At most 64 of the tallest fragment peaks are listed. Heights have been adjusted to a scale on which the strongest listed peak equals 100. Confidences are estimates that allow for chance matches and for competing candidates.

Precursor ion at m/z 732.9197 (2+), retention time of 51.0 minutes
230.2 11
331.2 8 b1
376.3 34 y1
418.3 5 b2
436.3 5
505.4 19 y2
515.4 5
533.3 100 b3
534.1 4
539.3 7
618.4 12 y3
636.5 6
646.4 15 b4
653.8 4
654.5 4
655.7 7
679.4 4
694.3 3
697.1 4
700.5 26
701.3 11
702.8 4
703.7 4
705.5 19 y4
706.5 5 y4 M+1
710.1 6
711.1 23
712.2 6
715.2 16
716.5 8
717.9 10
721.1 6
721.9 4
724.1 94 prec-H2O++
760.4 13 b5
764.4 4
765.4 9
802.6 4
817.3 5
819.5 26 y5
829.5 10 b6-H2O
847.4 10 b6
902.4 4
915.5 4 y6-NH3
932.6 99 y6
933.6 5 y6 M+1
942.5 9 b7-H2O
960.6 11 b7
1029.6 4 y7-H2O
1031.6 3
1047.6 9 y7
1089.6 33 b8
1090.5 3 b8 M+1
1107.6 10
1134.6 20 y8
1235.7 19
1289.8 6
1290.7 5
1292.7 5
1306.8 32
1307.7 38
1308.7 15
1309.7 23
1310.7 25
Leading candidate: [+229.1629]-TSDLNSLEK[+229.1629] (prob. 99%)
Modifications: a TMT 6/10/11-plex tag on the N-terminus and a TMT 6/10/11-plex tag on K9; Theoretical neutral mass: 1463.8237 Da; Intensity explained: 59%; Cleavages seen: 8 of 8; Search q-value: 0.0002; Species: Homo sapiens; Measured neutral mass: 1463.825 Da; Order not shown by the fragments: none

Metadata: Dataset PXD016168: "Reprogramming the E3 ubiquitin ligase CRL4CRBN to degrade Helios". The sample under study is from Homo sapiens. Conditions of this sample: run type: fraction series; strain: Jurkat; material: cells; health: T-cell acute lymphoblastic leukemia cell line; time: 4 hours; tmt channels: vehicle (DMSO) x3, ALV1 1 µM, ALV2 1 µM; fraction: 9. Peptides were generated by digestion with trypsin. Fragmentation by CID; spectra measured on Orbitrap Fusion Lumos. MS2 resolution: low (0.5 m/z tolerance).